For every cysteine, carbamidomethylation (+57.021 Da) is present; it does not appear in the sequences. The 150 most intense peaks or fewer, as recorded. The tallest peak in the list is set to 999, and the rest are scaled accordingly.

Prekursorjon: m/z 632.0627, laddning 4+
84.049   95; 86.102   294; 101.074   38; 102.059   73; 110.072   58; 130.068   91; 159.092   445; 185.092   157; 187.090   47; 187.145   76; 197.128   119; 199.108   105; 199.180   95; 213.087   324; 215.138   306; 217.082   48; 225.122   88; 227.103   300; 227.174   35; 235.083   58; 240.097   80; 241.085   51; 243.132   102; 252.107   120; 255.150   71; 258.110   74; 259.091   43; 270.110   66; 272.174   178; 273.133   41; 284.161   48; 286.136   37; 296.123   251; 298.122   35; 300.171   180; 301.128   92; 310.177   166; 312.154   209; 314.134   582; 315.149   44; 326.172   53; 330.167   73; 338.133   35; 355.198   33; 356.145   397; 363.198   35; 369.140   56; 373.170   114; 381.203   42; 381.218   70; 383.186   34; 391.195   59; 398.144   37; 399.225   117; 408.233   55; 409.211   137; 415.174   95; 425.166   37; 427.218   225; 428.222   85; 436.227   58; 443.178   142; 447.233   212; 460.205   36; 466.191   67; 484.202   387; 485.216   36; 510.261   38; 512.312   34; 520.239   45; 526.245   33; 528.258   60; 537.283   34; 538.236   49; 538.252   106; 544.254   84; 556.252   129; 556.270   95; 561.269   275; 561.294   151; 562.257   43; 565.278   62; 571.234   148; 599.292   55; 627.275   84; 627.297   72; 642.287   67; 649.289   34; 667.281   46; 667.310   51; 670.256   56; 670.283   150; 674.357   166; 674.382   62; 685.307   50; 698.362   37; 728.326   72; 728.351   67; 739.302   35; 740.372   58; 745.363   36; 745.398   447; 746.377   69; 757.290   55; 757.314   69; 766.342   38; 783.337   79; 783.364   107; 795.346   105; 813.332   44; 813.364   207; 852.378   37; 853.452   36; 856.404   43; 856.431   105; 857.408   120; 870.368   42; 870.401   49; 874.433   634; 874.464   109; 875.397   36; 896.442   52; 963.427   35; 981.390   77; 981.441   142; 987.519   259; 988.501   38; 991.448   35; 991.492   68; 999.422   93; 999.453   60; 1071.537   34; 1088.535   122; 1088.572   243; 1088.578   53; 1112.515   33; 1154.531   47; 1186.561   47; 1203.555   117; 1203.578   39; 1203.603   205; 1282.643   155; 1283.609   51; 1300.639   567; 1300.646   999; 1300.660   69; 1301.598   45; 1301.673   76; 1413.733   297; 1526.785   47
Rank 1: ELSPEEQWLLPDTIEAINHYK, firm, 99%
Modifications: none
Formula: C115H173N27O37
Calculated monoisotopic mass: 2524.2486 Da
Taxon: Helicobacter pylori
Fragment annotation:
m/z 110.072: Imm-H
m/z 159.092: Imm-W
m/z 185.092: internal SP
m/z 199.108: internal PE-CO
m/z 199.180: internal LL-CO
m/z 213.087: internal PD
m/z 215.138: a2
m/z 217.082: internal DT
m/z 225.122: b2-H2O
m/z 227.103: internal PE
m/z 227.174: internal LL
m/z 240.097: internal EQ-H2O
m/z 243.132: b2
m/z 252.107: internal NH
m/z 258.110: internal EQ
m/z 259.091: internal EE
m/z 272.174: internal WL-CO
m/z 273.133: internal HY-CO
m/z 296.123: internal SPE-H2O
m/z 300.171: internal WL
m/z 301.128: internal HY
m/z 310.177: y2
m/z 312.154: b3-H2O
m/z 314.134: internal SPE
m/z 326.172: internal LPD
m/z 330.167: b3
m/z 338.133: internal PEE-H2O
m/z 356.145: internal PEE
m/z 399.225: a4
m/z 409.211: b4-H2O
m/z 415.174: internal NHY
m/z 427.218: b4
m/z 428.222: b4 iso1
m/z 436.227: internal AINH
m/z 443.178: internal SPEE
m/z 447.233: y3
m/z 484.202: internal PEEQ
m/z 528.258: internal INHY
m/z 538.252: b5-H2O
m/z 544.254: y4-NH3
m/z 556.270: b5
m/z 561.269: y4
m/z 627.297: internal PDTIEA
m/z 667.281: b6-H2O
m/z 670.283: internal PEEQW
m/z 674.357: y5
m/z 685.307: b6
m/z 698.362: y12-H2O^2+
m/z 745.398: y6
m/z 783.364: internal PEEQWL
m/z 795.346: b7-H2O
m/z 813.364: b7
m/z 856.431: y7-H2O
m/z 857.408: y7-NH3
m/z 874.433: y7
m/z 981.441: b8-H2O
m/z 987.519: y8
m/z 999.453: b8
m/z 1071.537: y9-NH3
m/z 1088.572: y9
m/z 1112.515: b9
m/z 1186.561: y10-NH3
m/z 1203.603: y10
m/z 1282.643: y11-H2O
m/z 1283.609: y11-NH3
m/z 1300.646: y11
m/z 1413.733: y12

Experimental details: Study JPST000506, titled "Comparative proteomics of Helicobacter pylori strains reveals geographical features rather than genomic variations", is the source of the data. Sample conditions: organism: Helicobacter pylori. Proteins were proteolysed with trypsin.